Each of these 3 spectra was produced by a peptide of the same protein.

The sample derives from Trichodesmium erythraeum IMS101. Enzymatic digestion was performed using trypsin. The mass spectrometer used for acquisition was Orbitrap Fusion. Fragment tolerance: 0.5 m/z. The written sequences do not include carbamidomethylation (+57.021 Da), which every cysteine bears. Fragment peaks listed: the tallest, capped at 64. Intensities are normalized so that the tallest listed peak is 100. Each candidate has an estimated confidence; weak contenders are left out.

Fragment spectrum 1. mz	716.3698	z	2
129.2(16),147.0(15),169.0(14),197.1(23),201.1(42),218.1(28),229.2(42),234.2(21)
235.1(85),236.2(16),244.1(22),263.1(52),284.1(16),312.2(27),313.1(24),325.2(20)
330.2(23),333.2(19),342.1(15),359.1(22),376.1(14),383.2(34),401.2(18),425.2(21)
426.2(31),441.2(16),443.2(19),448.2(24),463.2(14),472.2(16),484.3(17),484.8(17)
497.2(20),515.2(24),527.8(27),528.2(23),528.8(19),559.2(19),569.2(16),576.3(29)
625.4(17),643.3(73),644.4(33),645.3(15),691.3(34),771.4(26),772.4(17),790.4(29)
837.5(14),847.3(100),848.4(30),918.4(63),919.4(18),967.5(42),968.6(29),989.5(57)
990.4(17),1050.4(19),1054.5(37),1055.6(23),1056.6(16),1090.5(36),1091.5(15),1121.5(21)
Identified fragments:
147.0  y1 +K
234.2  y2 +S
333.2  y3 +V
448.2  y4 +D
576.3  y5 +Q
691.3  y6 +D
790.4  y7 +V
847.3  y8 +G
918.4  y9 +A
989.5  y10 +A
1090.5  y11 +T
229.2  b2 +ID
342.1  b3 +I
443.2  b4 +T
559.2  y5-NH3
425.2  b4-H2O
201.1  a2
848.4  y8 M+1
919.4  y9 M+1
990.4  y10 M+1
1091.5  y11 M+1
Possible sequences:
1) IDITAAGVDQDVSK | 0.99

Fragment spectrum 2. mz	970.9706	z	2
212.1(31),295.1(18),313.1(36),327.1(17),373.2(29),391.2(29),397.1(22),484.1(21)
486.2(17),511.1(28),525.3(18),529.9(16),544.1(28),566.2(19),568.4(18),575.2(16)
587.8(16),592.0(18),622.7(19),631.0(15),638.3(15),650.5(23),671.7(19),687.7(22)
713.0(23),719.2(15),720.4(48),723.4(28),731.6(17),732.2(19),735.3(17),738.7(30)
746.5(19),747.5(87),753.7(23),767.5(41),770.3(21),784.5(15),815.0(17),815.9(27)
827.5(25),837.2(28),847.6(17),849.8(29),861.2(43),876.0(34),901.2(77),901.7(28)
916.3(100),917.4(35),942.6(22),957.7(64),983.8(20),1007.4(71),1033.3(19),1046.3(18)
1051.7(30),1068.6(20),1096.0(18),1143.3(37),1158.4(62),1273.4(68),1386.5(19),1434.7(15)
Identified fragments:
373.2  y3 +PEK
631.0  y5 +EE
732.2  y6 +T
916.3  y8 +PS
1158.4  y10 +LE
1273.4  y11 +D
1386.5  y12 +I
849.8  y15 2+ +PNT
484.1  y4-H2O
1007.4  b9-H2O
917.4  y8 M+1
Possible sequences:
1) IEPNTIDLEPSTEEPEK | 0.99

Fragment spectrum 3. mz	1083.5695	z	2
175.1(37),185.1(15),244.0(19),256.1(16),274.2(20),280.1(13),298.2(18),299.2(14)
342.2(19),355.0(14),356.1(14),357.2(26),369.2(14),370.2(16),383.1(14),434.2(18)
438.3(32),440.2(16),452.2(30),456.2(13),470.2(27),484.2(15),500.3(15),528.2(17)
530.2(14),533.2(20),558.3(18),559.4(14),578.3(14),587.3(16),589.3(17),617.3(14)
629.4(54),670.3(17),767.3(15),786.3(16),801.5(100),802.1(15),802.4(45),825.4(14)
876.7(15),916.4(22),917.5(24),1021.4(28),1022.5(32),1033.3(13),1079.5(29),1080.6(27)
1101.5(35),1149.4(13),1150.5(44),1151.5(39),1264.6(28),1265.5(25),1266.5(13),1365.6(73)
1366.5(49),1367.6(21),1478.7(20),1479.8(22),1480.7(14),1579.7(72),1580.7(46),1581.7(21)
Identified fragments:
175.1  y1 +R
274.2  y2 +V
500.3  y4 +LL
629.4  y5 +E
916.4  y8 +DGD
1079.5  y9 +Y
1150.5  y10 +A
1264.6  y11 +N
1365.6  y12 +T
1478.7  y13 +L
1579.7  y14 +T
587.3  b6
256.1  y2-H2O
370.2  y3-NH3
298.2  b3-H2O
470.2  b5-H2O
670.3  b7-H2O
369.2  b4-H2O or y3-H2O
801.5  b8 or y7
1151.5  y10 M+1
1265.5  y11 M+1
1366.5  y12 M+1
1479.8  y13 M+1
1580.7  y14 M+1
Possible sequences:
1) LTTATVTLTNAYDGDELLVR | 0.99

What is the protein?
Hemolysin-type calcium-binding region (Tery_3470, Q10YW4).